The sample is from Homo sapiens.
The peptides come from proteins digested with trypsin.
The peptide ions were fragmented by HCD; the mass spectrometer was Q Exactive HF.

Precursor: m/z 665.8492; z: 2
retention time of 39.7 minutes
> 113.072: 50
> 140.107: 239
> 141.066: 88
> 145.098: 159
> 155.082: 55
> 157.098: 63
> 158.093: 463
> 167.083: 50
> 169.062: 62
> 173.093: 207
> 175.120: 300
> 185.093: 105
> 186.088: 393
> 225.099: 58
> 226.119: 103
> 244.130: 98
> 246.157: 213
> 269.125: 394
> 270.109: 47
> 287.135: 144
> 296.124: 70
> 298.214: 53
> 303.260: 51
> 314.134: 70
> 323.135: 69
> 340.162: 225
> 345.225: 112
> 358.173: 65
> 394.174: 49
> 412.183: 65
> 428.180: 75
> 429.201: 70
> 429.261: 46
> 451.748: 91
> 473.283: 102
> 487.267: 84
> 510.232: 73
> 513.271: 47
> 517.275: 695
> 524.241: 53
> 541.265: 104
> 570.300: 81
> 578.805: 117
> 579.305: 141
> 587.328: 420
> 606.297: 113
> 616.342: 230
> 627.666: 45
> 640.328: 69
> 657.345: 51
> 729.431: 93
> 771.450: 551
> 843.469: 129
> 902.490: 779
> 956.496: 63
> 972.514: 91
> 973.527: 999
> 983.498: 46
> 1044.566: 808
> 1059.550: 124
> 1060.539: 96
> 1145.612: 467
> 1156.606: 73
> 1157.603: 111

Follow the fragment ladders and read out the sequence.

At charge 2+, a precursor m/z of 665.8492 gives a neutral mass of 1329.684 Da.

The y series is read from the C-terminus and starts from water plus a proton (19.018):
y1 175.120: +156.102 = R
y2 246.157: +71.037 = A
y3 345.225: +99.068 = V
y4 473.283: +128.058 = Q
y5 587.328: +114.045 = N
y ion 771.450: +184.122 = a gap, perhaps A + L/I
y ion 902.490: +131.040 = M
y ion 973.527: +71.037 = A
y ion 1044.566: +71.039 = A
y ion 1145.612: +101.046 = T
Last y ion to MH+: 185.08 = a gap, perhaps A + N, or G + Q

b series read N-terminus first; origin at a proton (1.007):
b2 186.088: +185.081 = a gap, perhaps A + N, or G + Q
b3 287.135: +101.047 = T
b4 358.173: +71.038 = A

These steps get as far as [185.081 Da]TAAM[184.122 Da]NQVAR, leaving the gaps open.

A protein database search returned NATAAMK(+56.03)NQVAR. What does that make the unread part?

NA weighs 185.080, for the gap of 185.081.
K(+56.03) weighs 184.121, for the gap of 184.122.
Its calculated mass is 1329.682 Da, and the precursor gives 1329.684.

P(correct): 0.90
Assigned peaks: 175.120 y1+, 246.157 y2+, 345.225 y3+, 473.283 y4+, 587.328 y5+, 771.450 y6+, 902.490 y7+, 451.748 y7++, 973.527 y8+, 487.267 y8++, 1044.566 y9+, 1145.612 y10+, 186.088 b2+, 287.135 b3+, 358.173 b4+, 570.300 y5-NH3+, 956.496 y8-NH3+, 169.062 b2-NH3+, 269.125 b3-H2O+, 270.109 b3-NH3+, 340.162 b4-H2O+, 412.183 b5-NH3+, 158.093 a2+, 145.098 internal AT-CO, 155.082 internal AT-H2O, 173.093 internal AT, 226.119 internal ATA-H2O, 244.130 internal ATA